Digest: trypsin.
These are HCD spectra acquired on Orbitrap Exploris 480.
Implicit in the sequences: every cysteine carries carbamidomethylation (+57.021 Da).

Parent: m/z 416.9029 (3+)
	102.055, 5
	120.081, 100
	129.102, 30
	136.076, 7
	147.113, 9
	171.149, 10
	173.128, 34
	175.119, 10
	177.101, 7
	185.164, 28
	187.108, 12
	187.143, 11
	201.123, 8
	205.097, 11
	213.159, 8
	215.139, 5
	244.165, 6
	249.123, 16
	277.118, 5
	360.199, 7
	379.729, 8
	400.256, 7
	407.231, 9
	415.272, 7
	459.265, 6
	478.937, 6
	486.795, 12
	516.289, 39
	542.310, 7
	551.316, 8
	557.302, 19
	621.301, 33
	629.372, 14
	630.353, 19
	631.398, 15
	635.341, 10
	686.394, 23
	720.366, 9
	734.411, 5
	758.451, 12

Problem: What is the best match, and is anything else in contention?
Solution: FETLKNELVR
Confidence: 99%

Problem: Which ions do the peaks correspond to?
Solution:
102.055	Imm-E
120.081	Imm-F
175.119	y1
249.123	a2
277.118	b2
379.729	y6^2
486.795	y8^2
542.310	y9-18^2
551.316	y9^2
630.353	y5
758.451	y6
Likely interfering peptide: FGLGVQGR (2+, m/z 417.23): b2 205.097, y3 360.199, y4 459.265, y5 516.289, y6 629.372, y7 686.394